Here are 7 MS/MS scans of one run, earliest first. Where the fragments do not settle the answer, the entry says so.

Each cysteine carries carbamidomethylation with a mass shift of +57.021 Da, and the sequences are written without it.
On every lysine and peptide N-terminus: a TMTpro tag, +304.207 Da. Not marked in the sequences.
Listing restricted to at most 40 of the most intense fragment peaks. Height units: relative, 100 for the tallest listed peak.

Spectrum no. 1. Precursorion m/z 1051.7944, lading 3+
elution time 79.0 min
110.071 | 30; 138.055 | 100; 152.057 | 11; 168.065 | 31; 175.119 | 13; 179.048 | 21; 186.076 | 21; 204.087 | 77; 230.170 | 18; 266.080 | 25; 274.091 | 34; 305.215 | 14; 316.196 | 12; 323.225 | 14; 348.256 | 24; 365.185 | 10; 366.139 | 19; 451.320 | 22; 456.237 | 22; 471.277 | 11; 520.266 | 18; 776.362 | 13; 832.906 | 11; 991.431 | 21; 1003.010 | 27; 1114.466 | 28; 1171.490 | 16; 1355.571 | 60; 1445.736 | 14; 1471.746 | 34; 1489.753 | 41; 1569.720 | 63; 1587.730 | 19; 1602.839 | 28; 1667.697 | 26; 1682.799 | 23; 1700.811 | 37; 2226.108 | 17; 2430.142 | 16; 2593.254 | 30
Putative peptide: S(ph)RTLS(ph)QSSESGTLPSGPPGHTMEVSC [fair, 65%]; alternatively SRT(ph)LS(ph)QSSESGTLPSGPPGHTMEVSC [speculative, 20%]; alternatively something else [speculative, 15%]
Positional isomers that this scan does not fully resolve.
Annotated peaks for the first candidate:
110.071 | 30 <H immonium>; 138.055 | 100 <unassigned>; 152.057 | 11 <unassigned>; 168.065 | 31 <unassigned>; 175.119 | 13 <unassigned>; 179.048 | 21 <y(1)>; 186.076 | 21 <unassigned>; 204.087 | 77 <unassigned>; 230.170 | 18 <unassigned>; 266.080 | 25 <y(2)>; 274.091 | 34 <unassigned>; 305.215 | 14 <cleaved tag>; 316.196 | 12 <b(3)-H3PO4(2+)>; 323.225 | 14 <unassigned>; 348.256 | 24 <unassigned>; 365.185 | 10 <b(3)(2+)>; 366.139 | 19 <unassigned>; 451.320 | 22 <unassigned>; 456.237 | 22 <b(5)-H3PO4(2+)>; 471.277 | 11 <unassigned>; 520.266 | 18 <b(6)-H3PO4(2+)>; 776.362 | 13 <unassigned>; 832.906 | 11 <unassigned>; 991.431 | 21 <b(5)-H2O>; 1003.010 | 27 <unassigned>; 1114.466 | 28 <y(10)>; 1171.490 | 16 <y(11)>; 1355.571 | 60 <y(13)>; 1445.736 | 14 <unassigned>; 1471.746 | 34 <unassigned>; 1489.753 | 41 <unassigned>; 1569.720 | 63 <unassigned>; 1587.730 | 19 <b(12)-H3PO4>; 1602.839 | 28 <unassigned>; 1667.697 | 26 <b(12)-H2O>; 1682.799 | 23 <unassigned>; 1700.811 | 37 <b(13)-H3PO4>; 2226.108 | 17 <unassigned>; 2430.142 | 16 <unassigned>; 2593.254 | 30 <unassigned>

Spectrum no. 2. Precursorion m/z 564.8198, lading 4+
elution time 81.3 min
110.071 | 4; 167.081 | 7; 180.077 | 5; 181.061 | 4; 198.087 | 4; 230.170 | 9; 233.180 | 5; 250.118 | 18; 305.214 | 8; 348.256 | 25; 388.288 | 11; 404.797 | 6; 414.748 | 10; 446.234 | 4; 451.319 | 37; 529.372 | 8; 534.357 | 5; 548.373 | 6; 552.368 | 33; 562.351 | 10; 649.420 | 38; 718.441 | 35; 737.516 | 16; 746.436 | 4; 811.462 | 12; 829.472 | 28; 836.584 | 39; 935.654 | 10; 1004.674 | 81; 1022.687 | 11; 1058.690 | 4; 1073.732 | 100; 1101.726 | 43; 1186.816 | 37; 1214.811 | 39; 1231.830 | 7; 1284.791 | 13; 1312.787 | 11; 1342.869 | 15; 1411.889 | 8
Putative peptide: KVVS(ph)PLQS(ph)PTK [firm, 99%]
Calculated mass: 2255.2513 Da; Matched intensity: 55%; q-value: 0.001
Annotated peaks:
110.071 | 4 <unassigned>; 167.081 | 7 <unassigned>; 180.077 | 5 <unassigned>; 181.061 | 4 <unassigned>; 198.087 | 4 <unassigned>; 230.170 | 9 <unassigned>; 233.180 | 5 <unassigned>; 250.118 | 18 <unassigned>; 305.214 | 8 <cleaved tag>; 348.256 | 25 <unassigned>; 388.288 | 11 <unassigned>; 404.797 | 6 <unassigned>; 414.748 | 10 <unassigned>; 446.234 | 4 <unassigned>; 451.319 | 37 <y(1)>; 529.372 | 8 <unassigned>; 534.357 | 5 <y(2)-H2O>; 548.373 | 6 <unassigned>; 552.368 | 33 <y(2)>; 562.351 | 10 <unassigned>; 649.420 | 38 <y(3)>; 718.441 | 35 <y(4)-H3PO4>; 737.516 | 16 <b(1)>; 746.436 | 4 <unassigned>; 811.462 | 12 <unassigned>; 829.472 | 28 <unassigned>; 836.584 | 39 <b(2)>; 935.654 | 10 <b(3)>; 1004.674 | 81 <b(4)-H3PO4>; 1022.687 | 11 <unassigned>; 1058.690 | 4 <unassigned>; 1073.732 | 100 <unassigned>; 1101.726 | 43 <b(5)-H3PO4>; 1186.816 | 37 <unassigned>; 1214.811 | 39 <b(6)-H3PO4>; 1231.830 | 7 <unassigned>; 1284.791 | 13 <a(6)>; 1312.787 | 11 <b(6)>; 1342.869 | 15 <b(7)-H3PO4>; 1411.889 | 8 <unassigned>

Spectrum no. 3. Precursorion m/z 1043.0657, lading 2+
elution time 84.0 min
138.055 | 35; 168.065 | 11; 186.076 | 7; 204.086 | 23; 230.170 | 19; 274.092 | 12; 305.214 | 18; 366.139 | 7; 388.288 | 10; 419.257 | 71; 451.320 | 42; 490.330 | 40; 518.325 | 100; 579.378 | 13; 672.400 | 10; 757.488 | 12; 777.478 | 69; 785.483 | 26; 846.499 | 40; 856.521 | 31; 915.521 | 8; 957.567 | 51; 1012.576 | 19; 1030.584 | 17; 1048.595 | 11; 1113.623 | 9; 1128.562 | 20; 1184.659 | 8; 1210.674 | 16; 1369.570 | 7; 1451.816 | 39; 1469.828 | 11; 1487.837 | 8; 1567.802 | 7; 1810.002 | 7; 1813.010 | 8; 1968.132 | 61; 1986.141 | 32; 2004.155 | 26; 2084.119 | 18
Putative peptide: NVPGLATPSS(ph)PTQK [good, 95%]
Calculated mass: 2084.1164 Da; Matched intensity: 61%; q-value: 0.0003
Annotated peaks:
138.055 | 35 <unassigned>; 168.065 | 11 <unassigned>; 186.076 | 7 <unassigned>; 204.086 | 23 <unassigned>; 230.170 | 19 <unassigned>; 274.092 | 12 <unassigned>; 305.214 | 18 <cleaved tag>; 366.139 | 7 <unassigned>; 388.288 | 10 <unassigned>; 419.257 | 71 <b(1)>; 451.320 | 42 <y(1)>; 490.330 | 40 <a(2)>; 518.325 | 100 <b(2)>; 579.378 | 13 <y(2)>; 672.400 | 10 <b(4)>; 757.488 | 12 <a(5)>; 777.478 | 69 <y(4)>; 785.483 | 26 <b(5)>; 846.499 | 40 <y(5)-H3PO4>; 856.521 | 31 <b(6)>; 915.521 | 8 <unassigned>; 957.567 | 51 <b(7)>; 1012.576 | 19 <unassigned>; 1030.584 | 17 <y(7)-H3PO4>; 1048.595 | 11 <unassigned>; 1113.623 | 9 <unassigned>; 1128.562 | 20 <y(7)>; 1184.659 | 8 <unassigned>; 1210.674 | 16 <b(10)-H3PO4>; 1369.570 | 7 <unassigned>; 1451.816 | 39 <unassigned>; 1469.828 | 11 <y(12)-H3PO4>; 1487.837 | 8 <unassigned>; 1567.802 | 7 <y(12)>; 1810.002 | 7 <unassigned>; 1813.010 | 8 <unassigned>; 1968.132 | 61 <unassigned>; 1986.141 | 32 <unassigned>; 2004.155 | 26 <unassigned>; 2084.119 | 18 <unassigned>

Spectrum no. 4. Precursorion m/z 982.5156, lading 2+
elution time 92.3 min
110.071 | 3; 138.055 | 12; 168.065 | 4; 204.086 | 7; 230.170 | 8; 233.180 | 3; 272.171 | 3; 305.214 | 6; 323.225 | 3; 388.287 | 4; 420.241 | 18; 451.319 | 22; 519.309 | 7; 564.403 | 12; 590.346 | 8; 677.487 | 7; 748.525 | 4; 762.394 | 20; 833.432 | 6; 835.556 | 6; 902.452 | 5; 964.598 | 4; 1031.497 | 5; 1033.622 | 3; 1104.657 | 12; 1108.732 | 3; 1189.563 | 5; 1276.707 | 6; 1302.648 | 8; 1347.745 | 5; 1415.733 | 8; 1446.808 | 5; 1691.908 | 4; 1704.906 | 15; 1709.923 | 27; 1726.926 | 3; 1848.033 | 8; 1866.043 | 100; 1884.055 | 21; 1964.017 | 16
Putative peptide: DVAGDAS(ph)ESALLK [firm, 99%]
Calculated mass: 1963.0160 Da; Matched intensity: 47%; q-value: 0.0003
Annotated peaks:
110.071 | 3 <unassigned>; 138.055 | 12 <unassigned>; 168.065 | 4 <unassigned>; 204.086 | 7 <unassigned>; 230.170 | 8 <unassigned>; 233.180 | 3 <unassigned>; 272.171 | 3 <unassigned>; 305.214 | 6 <cleaved tag>; 323.225 | 3 <unassigned>; 388.287 | 4 <unassigned>; 420.241 | 18 <b(1)>; 451.319 | 22 <y(1)>; 519.309 | 7 <b(2)>; 564.403 | 12 <y(2)>; 590.346 | 8 <b(3)>; 677.487 | 7 <y(3)>; 748.525 | 4 <y(4)>; 762.394 | 20 <b(5)>; 833.432 | 6 <b(6)>; 835.556 | 6 <y(5)>; 902.452 | 5 <b(7)-H3PO4>; 964.598 | 4 <y(6)>; 1031.497 | 5 <b(8)-H3PO4>; 1033.622 | 3 <y(7)-H3PO4>; 1104.657 | 12 <y(8)-H3PO4>; 1108.732 | 3 <unassigned>; 1189.563 | 5 <b(10)-H3PO4>; 1276.707 | 6 <y(10)-H3PO4>; 1302.648 | 8 <b(11)-H3PO4>; 1347.745 | 5 <y(11)-H3PO4>; 1415.733 | 8 <b(12)-H3PO4>; 1446.808 | 5 <y(12)-H3PO4>; 1691.908 | 4 <unassigned>; 1704.906 | 15 <unassigned>; 1709.923 | 27 <unassigned>; 1726.926 | 3 <unassigned>; 1848.033 | 8 <unassigned>; 1866.043 | 100 <unassigned>; 1884.055 | 21 <unassigned>; 1964.017 | 16 <precursor>

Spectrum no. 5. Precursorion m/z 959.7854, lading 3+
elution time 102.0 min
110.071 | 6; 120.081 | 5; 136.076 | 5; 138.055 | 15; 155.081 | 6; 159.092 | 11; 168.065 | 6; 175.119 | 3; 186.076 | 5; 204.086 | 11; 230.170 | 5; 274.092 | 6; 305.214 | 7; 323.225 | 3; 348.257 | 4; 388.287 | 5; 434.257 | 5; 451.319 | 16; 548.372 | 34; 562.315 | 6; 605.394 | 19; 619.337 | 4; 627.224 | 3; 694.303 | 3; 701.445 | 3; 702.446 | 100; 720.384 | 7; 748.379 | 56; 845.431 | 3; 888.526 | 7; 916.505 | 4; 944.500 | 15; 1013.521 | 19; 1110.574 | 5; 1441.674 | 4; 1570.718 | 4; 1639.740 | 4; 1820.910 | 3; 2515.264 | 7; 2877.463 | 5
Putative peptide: EQGEPVS(ph)PSEDESFSWPGPK [good, 90%]
Calculated mass: 2876.3403 Da; Matched intensity: 77%; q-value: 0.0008
Annotated peaks:
110.071 | 6 <unassigned>; 120.081 | 5 <F immonium>; 136.076 | 5 <unassigned>; 138.055 | 15 <unassigned>; 155.081 | 6 <internal-PG>; 159.092 | 11 <W immonium>; 168.065 | 6 <unassigned>; 175.119 | 3 <unassigned>; 186.076 | 5 <unassigned>; 204.086 | 11 <unassigned>; 230.170 | 5 <unassigned>; 274.092 | 6 <unassigned>; 305.214 | 7 <cleaved tag>; 323.225 | 3 <unassigned>; 348.257 | 4 <unassigned>; 388.287 | 5 <unassigned>; 434.257 | 5 <b(1)>; 451.319 | 16 <y(1)>; 548.372 | 34 <y(2)>; 562.315 | 6 <b(2)>; 605.394 | 19 <y(3)>; 619.337 | 4 <b(3)>; 627.224 | 3 <unassigned>; 694.303 | 3 <unassigned>; 701.445 | 3 <unassigned>; 702.446 | 100 <y(4)>; 720.384 | 7 <a(4)>; 748.379 | 56 <b(4)>; 845.431 | 3 <b(5)>; 888.526 | 7 <y(5)>; 916.505 | 4 <a(6)>; 944.500 | 15 <b(6)>; 1013.521 | 19 <b(7)-H3PO4>; 1110.574 | 5 <b(8)-H3PO4>; 1441.674 | 4 <b(11)-H3PO4>; 1570.718 | 4 <b(12)-H3PO4>; 1639.740 | 4 <unassigned>; 1820.910 | 3 <unassigned>; 2515.264 | 7 <unassigned>; 2877.463 | 5 <unassigned>

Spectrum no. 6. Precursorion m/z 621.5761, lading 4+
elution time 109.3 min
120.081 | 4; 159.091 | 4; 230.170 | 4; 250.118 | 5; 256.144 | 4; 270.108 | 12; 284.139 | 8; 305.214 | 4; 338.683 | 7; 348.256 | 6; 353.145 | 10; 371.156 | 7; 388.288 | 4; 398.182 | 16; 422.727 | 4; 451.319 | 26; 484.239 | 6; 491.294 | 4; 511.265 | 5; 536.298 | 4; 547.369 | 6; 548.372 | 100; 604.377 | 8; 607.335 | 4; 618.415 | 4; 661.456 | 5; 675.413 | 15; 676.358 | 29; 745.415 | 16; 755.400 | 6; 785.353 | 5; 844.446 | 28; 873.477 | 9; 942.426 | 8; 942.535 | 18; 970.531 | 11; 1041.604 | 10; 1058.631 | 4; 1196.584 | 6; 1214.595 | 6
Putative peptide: SGSAS(ph)PAPGDTLPWNLPK [firm, 99%]
Calculated mass: 2482.2754 Da; Matched intensity: 65%; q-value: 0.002
Annotated peaks:
120.081 | 4 <unassigned>; 159.091 | 4 <W immonium>; 230.170 | 4 <unassigned>; 250.118 | 5 <unassigned>; 256.144 | 4 <internal-PW-CO>; 270.108 | 12 <internal-PGD>; 284.139 | 8 <internal-PW>; 305.214 | 4 <cleaved tag>; 338.683 | 7 <unassigned>; 348.256 | 6 <unassigned>; 353.145 | 10 <unassigned>; 371.156 | 7 <internal-PGDT>; 388.288 | 4 <unassigned>; 398.182 | 16 <internal-PWN>; 422.727 | 4 <unassigned>; 451.319 | 26 <y(1)>; 484.239 | 6 <internal-PGDTL>; 491.294 | 4 <unassigned>; 511.265 | 5 <internal-LPWN>; 536.298 | 4 <b(3)>; 547.369 | 6 <unassigned>; 548.372 | 100 <y(2)>; 604.377 | 8 <unassigned>; 607.335 | 4 <b(4)>; 618.415 | 4 <unassigned>; 661.456 | 5 <y(3)>; 675.413 | 15 <unassigned>; 676.358 | 29 <b(5)-H3PO4>; 745.415 | 16 <unassigned>; 755.400 | 6 <unassigned>; 785.353 | 5 <unassigned>; 844.446 | 28 <b(7)-H3PO4>; 873.477 | 9 <unassigned>; 942.426 | 8 <b(7)>; 942.535 | 18 <unassigned>; 970.531 | 11 <unassigned>; 1041.604 | 10 <y(6)-NH3>; 1058.631 | 4 <y(6)>; 1196.584 | 6 <unassigned>; 1214.595 | 6 <b(11)-H3PO4>

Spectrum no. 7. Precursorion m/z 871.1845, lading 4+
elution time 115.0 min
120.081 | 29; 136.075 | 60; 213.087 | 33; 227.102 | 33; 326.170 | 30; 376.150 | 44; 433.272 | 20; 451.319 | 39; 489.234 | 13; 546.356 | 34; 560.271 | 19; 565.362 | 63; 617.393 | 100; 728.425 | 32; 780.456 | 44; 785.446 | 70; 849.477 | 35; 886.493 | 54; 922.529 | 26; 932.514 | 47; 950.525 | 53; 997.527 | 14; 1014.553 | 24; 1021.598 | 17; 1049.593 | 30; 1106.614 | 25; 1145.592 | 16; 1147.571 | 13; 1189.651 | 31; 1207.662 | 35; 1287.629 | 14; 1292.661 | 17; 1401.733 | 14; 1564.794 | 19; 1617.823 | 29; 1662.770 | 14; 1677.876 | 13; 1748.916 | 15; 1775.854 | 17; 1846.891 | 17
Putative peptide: QLAYS(ph)TVGTPDYIAPEVFMQTGYNK [good, 95%]
Calculated mass: 3480.7174 Da; Matched intensity: 85%; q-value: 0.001
Annotated peaks:
120.081 | 29 <F immonium>; 136.075 | 60 <Y immonium>; 213.087 | 33 <internal-PD>; 227.102 | 33 <internal-PE>; 326.170 | 30 <internal-PEV>; 376.150 | 44 <internal-PDY>; 433.272 | 20 <b(1)>; 451.319 | 39 <y(1)>; 489.234 | 13 <internal-PDYI>; 546.356 | 34 <b(2)>; 560.271 | 19 <internal-PDYIA>; 565.362 | 63 <y(2)>; 617.393 | 100 <b(3)>; 728.425 | 32 <y(3)>; 780.456 | 44 <b(4)>; 785.446 | 70 <y(4)>; 849.477 | 35 <b(5)-H3PO4>; 886.493 | 54 <y(5)>; 922.529 | 26 <unassigned>; 932.514 | 47 <unassigned>; 950.525 | 53 <b(6)-H3PO4>; 997.527 | 14 <y(6)-NH3>; 1014.553 | 24 <y(6)>; 1021.598 | 17 <unassigned>; 1049.593 | 30 <b(7)-H3PO4>; 1106.614 | 25 <b(8)-H3PO4>; 1145.592 | 16 <y(7)>; 1147.571 | 13 <b(7)>; 1189.651 | 31 <unassigned>; 1207.662 | 35 <b(9)-H3PO4>; 1287.629 | 14 <b(9)-H2O>; 1292.661 | 17 <y(8)>; 1401.733 | 14 <unassigned>; 1564.794 | 19 <unassigned>; 1617.823 | 29 <y(11)>; 1662.770 | 14 <b(12)-H2O>; 1677.876 | 13 <unassigned>; 1748.916 | 15 <unassigned>; 1775.854 | 17 <b(13)-H2O>; 1846.891 | 17 <b(14)-H2O>

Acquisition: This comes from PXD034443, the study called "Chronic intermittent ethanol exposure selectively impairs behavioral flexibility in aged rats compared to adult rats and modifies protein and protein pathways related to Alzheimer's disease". Organism of origin: Rattus norvegicus. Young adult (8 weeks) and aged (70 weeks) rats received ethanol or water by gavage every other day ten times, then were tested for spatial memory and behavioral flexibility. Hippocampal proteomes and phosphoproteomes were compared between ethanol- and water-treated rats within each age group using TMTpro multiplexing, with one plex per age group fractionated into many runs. The sample: material: hippocampus; time: aged (70 weeks old at start); extract: phosphopeptide enrichment; tmt mix: ethanol gavage and water gavage rats; fraction: 5. Digestion of the proteins employed trypsin. Note that the instrument was Q Exactive HF.